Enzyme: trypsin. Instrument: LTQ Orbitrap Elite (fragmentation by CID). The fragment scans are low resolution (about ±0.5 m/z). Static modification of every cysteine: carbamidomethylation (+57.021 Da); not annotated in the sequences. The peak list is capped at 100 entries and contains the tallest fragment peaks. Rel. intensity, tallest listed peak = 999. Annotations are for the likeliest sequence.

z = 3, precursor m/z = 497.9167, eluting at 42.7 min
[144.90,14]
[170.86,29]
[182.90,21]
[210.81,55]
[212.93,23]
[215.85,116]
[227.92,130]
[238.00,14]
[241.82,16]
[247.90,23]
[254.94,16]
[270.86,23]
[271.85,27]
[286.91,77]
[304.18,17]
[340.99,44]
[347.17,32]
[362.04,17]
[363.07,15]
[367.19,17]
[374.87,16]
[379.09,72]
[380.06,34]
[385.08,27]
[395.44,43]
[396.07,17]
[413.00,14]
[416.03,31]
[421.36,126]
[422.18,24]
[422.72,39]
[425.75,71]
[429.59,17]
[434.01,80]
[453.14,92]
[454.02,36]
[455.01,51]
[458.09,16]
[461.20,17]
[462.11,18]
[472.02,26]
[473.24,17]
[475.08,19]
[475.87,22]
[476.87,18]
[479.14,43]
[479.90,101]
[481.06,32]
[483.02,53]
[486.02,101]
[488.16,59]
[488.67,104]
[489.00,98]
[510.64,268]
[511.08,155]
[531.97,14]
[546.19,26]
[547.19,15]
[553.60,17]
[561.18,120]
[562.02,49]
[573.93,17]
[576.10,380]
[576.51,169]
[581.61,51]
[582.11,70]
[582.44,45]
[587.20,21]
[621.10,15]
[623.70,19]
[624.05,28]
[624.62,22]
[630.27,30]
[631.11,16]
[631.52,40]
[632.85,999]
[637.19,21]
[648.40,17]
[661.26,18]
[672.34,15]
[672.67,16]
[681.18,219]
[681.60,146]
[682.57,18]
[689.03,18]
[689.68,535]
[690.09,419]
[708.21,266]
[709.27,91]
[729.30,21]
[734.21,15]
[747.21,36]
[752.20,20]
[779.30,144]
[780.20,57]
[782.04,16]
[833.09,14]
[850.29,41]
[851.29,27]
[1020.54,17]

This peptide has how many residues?
It contains 13 residues.

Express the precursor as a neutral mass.
1490.728 Da, i.e. (m/z − 1.00728) × 3.

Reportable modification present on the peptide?
Negative.

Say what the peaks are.
227.92 b2 or b4-H2O²⁺, 453.14 y8²⁺, 510.64 y9²⁺, 576.10 y10²⁺, 587.20 b5, 632.85 y11²⁺, 689.68 y12²⁺

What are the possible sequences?
INLMDDEDAISKK - 0.99

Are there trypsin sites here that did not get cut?
The number of missed sites is 1: after K12.

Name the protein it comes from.
Tryptophan--tRNA ligase (trpS, A0A179C196, Rhizobium leguminosarum), residues 229 to 241 (other genes whose proteins hold it: 1).